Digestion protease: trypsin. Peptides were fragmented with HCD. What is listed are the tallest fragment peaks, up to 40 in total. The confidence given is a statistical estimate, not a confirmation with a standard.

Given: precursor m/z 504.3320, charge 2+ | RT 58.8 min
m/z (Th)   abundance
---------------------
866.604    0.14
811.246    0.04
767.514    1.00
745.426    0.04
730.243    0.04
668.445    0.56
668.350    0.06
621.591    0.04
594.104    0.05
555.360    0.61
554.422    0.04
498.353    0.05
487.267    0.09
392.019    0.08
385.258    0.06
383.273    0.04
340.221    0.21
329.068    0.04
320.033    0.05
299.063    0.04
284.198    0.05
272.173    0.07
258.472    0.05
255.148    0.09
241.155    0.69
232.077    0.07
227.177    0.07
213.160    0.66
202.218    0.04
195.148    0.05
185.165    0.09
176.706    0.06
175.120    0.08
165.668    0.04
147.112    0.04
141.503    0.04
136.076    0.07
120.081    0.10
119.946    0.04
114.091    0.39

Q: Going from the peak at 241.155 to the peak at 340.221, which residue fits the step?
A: Subtraction gives 99.066, which matches the residue mass of valine (V) (99.068).

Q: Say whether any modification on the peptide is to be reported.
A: Yes. To report: acetylation on the N-terminus.

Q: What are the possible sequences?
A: [Acetyl]-VVVLGLLPR (high)

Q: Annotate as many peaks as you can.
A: 175.120 [y1]; 272.173 [y2]; 385.258 [y3]; 555.360 [y5]; 668.445 [y6]; 767.514 [y7]; 241.155 [b2]; 340.221 [b3]; 255.148 [y2-NH3]; 114.091 [a1]; 213.160 [a2]; 227.177 [internal LL]; 284.198 [internal LGL]

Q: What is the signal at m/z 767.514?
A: The ion at m/z 767.514 is y7, corresponding to the last 7 residues (VLGLLPR), charge 1+.